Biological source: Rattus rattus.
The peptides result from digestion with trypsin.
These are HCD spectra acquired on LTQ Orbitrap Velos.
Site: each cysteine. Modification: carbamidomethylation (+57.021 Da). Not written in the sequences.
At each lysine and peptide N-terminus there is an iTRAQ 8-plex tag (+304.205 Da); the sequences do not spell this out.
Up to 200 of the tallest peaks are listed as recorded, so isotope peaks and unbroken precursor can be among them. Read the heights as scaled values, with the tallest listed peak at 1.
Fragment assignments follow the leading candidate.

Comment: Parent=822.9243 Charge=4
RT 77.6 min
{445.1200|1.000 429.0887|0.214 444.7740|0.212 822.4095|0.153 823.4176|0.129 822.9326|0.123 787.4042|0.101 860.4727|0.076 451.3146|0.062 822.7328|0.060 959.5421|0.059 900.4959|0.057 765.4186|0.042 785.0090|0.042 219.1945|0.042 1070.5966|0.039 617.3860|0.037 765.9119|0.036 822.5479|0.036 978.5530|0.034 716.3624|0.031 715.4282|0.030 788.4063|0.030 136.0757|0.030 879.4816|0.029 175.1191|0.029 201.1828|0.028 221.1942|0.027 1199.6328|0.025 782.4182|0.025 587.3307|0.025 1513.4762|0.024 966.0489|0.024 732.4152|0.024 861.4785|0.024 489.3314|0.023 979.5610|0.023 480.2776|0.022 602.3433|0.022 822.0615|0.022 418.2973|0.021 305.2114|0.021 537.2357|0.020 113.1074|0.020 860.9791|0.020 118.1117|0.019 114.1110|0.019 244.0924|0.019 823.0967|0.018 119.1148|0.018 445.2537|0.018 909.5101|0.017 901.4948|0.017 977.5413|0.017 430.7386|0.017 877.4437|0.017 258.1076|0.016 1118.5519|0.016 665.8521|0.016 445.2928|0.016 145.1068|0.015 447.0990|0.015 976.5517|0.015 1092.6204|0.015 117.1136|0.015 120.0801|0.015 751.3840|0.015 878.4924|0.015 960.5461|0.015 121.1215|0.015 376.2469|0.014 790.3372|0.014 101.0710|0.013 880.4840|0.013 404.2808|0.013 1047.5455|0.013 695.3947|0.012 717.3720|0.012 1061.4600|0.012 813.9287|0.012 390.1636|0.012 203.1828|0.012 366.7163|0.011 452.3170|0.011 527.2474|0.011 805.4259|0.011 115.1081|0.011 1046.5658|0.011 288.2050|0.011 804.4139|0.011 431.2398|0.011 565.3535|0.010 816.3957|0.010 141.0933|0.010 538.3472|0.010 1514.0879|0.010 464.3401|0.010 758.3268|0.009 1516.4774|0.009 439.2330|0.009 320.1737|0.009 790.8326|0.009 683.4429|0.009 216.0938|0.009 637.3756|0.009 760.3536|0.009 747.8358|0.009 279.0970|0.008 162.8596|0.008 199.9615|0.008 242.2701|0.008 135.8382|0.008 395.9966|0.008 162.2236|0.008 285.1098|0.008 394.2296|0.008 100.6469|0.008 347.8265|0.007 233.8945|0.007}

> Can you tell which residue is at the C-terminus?
R (arginine).

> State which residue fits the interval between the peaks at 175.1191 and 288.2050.
The residue matching the gap of 113.0859 is leucine or isoleucine (L/I), residue mass 113.0841.

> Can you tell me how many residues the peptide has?
28 residues long.

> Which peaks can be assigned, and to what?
[(101.07, "immonium Q"), (113.11, "tag reporter"), (114.11, "tag reporter"), (115.11, "tag reporter"), (117.11, "tag reporter"), (118.11, "tag reporter"), (119.11, "tag reporter"), (121.12, "tag reporter"), (175.12, "y1"), (288.21, "y2"), (305.21, "intact tag"), (376.25, "b1"), (489.33, "b2"), (587.33, "y5"), (617.39, "b3"), (716.36, "y6"), (717.37, "y6 13C"), (732.42, "b4"), (787.40, "y7"), (788.41, "y7 13C"), (860.47, "b5"), (861.48, "b5 13C"), (900.50, "y8"), (901.49, "y8 13C"), (959.54, "b6"), (960.55, "b6 13C"), (1046.57, "b7"), (1070.60, "y10"), (1199.63, "y11")]

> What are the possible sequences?
ALQDQVSSQSADAQEQVEGLLAENNALR
P(correct): 90%

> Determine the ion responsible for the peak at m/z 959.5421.
The identity of the m/z 959.5421 peak is b6: the first 6 residues (ALQDQV), charge 1+.

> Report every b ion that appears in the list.
b1, b2, b3, b4, b5, b6 and b7.